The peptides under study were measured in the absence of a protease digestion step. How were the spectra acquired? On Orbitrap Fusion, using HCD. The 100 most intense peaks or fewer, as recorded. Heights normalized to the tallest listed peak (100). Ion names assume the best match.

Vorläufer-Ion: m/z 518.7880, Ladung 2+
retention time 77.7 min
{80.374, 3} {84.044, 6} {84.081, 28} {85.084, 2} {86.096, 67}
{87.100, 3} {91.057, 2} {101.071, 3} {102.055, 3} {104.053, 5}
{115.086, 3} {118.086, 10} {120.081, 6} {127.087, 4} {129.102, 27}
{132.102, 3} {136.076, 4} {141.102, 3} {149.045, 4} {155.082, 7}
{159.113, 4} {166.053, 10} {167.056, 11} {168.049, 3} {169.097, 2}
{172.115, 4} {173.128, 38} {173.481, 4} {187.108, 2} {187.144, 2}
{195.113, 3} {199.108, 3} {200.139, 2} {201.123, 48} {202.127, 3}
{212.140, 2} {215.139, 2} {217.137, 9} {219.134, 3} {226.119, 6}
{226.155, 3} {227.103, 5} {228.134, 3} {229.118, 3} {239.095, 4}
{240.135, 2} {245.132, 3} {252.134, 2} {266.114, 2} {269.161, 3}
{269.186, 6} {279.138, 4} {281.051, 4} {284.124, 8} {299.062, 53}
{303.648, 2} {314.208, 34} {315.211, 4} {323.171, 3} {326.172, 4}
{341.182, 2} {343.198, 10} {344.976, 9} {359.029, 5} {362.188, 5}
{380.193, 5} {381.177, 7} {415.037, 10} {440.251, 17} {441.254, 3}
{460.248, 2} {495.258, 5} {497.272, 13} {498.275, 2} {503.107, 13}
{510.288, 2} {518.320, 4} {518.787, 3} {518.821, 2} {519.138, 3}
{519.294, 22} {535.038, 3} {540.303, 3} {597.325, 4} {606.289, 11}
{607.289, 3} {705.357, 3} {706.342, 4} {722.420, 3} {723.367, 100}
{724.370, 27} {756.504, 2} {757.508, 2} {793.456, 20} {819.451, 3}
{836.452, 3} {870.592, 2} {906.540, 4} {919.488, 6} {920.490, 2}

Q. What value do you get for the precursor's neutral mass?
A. A neutral mass of 1035.561 Da follows from (m/z − 1.00728) × 2.

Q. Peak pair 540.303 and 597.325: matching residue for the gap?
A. The peaks are 57.022 apart, matching glycine (G) with residue mass 57.021.

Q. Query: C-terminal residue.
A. Valine (V)

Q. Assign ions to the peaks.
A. 118.086 y(1)+ +V, 343.198 y(3)+ +PQ, 440.251 y(4)+ +P, 497.272 y(5)+ +G, 723.367 y(7)+ +PE, 836.452 y(8)+ +I, 201.123 b(2)+ +SL, 314.208 b(3)+ +I, 540.303 b(5)+ +PE, 597.325 b(6)+ +G, 919.488 b(9)+ +PPQ, 228.134 y(2)-H2O+, 229.118 y(2)-NH3+, 326.172 y(3)-NH3+, 705.357 y(7)-H2O+, 706.342 y(7)-NH3+, 173.128 a(2)+, 518.787 prec++, 127.087 GP-CO internal, 155.082 GP internal, 195.113 PP internal, 199.108 PE-CO internal, 226.119 PQ internal, 227.103 PE internal, 252.134 GPP internal, 266.114 PEG-H2O internal, 284.124 PEG internal, 323.171 PPQ internal, 380.193 GPPQ internal, 381.177 PEGP internal, 606.289 PEGPPQ internal, 84.044 immonium E-H2O, 86.096 immonium L/I, 101.071 immonium Q, 102.055 immonium E, 87.100 immonium L/I M+1, 202.127 b(2)+ M+1, 315.211 b(3)+ M+1, 441.254 y(4)+ M+1, 498.275 y(5)+ M+1, 607.289 PEGPPQ internal M+1, 724.370 y(7)+ M+1, 920.490 b(9)+ M+1

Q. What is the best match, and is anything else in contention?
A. SLIPEGPPQV
Confidence: 0.99

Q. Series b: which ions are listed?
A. b2, b3, b5, b6 and b9.

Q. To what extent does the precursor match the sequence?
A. m/z calculated: 518.7873. Resulting error: +1.3 ppm.

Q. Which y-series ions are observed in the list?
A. y1, y3, y4, y5, y7 and y8.